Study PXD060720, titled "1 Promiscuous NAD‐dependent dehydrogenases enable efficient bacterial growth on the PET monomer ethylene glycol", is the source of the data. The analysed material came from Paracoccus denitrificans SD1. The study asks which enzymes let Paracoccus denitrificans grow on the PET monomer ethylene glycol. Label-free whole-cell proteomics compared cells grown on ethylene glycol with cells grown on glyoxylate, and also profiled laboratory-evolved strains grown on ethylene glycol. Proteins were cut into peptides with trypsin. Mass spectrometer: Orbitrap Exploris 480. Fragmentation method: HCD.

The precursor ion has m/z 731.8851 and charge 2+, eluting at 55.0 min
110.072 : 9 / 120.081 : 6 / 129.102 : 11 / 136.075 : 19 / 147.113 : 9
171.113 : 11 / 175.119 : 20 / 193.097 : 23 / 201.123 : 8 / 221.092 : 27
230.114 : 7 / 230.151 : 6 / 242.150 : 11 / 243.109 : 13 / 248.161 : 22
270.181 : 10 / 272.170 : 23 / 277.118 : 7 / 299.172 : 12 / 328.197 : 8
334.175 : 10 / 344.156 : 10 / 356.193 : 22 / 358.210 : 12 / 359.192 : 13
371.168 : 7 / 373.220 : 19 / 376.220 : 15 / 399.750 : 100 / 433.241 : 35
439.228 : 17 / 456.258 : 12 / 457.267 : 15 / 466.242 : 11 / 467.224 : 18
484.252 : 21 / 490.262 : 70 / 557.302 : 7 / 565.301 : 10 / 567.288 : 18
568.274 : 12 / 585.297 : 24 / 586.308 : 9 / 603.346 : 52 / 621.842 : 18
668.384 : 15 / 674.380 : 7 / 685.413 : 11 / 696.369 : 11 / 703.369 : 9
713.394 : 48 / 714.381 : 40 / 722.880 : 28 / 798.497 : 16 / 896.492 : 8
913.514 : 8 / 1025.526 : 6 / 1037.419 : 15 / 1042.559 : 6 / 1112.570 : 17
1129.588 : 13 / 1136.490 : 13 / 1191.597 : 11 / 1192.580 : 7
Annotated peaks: 136.075: Imm-Y, 175.119: y1, 193.097: a2, 221.092: b2, 272.170: y2, 334.175: b3, 399.750: y7^2+, 457.267: y8^2+, 565.301: y10^2+, 621.842: y11^2+, 668.384: y6-NH3, 685.413: y6, 703.369: y12^2+, 722.880: prec-H2O^2+, 798.497: y7, 896.492: y8-NH3, 913.514: y8, 1025.526: y9-NH3, 1042.559: y9, 1112.570: y10-NH3, 1129.588: y10, 1191.597: b11
Best hit: GYLSEDLGSLRPR
Match probability: 99%
Alternative assignments: none found
Modified residues: none | Molecular formula: C63H103N19O21 | Share of listed intensity explained: 37% | Backbone bonds with an ion: 9 of 12 | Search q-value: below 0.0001 | Protein: tRNA (guanine-N(7)-)-methyltransferase (trmB, A1B475) | Precursor neutral mass: 1461.756 Da | Order taken from the database: G8-R11